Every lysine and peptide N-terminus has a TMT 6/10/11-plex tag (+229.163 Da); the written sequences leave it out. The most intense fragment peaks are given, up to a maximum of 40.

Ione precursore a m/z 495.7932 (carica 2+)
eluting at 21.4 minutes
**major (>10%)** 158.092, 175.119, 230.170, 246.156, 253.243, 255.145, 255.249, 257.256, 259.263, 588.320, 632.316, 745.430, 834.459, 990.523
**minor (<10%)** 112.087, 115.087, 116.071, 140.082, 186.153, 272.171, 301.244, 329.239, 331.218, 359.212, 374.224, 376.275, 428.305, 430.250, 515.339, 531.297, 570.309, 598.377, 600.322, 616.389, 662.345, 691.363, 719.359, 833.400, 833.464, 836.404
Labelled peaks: 175.12 y1 +R, 246.16 y2 +A, 662.35 y6, 329.24 b1 +V, 428.31 b2 +V, 515.34 b3 +S, 616.39 b4 +T, 745.43 b5 +E, 158.09 y1-NH3, 598.38 b4-H2O, 301.24 a1, 112.09 R-NH3 immonium, 230.17 whole tag
Proposed sequence: VVSTEAR
Match confidence: very high
Could also be: none found
Chemical formula: C39[13C]4H76N11[15N]O14
Explained intensity: 25%
Order not shown by the fragments: none
Apparently also in the isolation window: EATGMPR, 2+, precursor 495.77. Ions: 272.17 y2, 430.25 b2, 531.30 b3, 588.32 b4, 632.32 y6, 719.36 b5

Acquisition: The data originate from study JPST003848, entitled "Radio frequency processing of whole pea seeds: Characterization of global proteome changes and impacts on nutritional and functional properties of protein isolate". The material is from Lathyrus oleraceus subsp. oleraceus. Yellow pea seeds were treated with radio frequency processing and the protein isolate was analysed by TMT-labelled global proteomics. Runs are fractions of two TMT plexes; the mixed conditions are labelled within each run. Sample conditions: material: seed protein isolate. Peptides were produced with trypsin as the protease. Instrument: Q Exactive.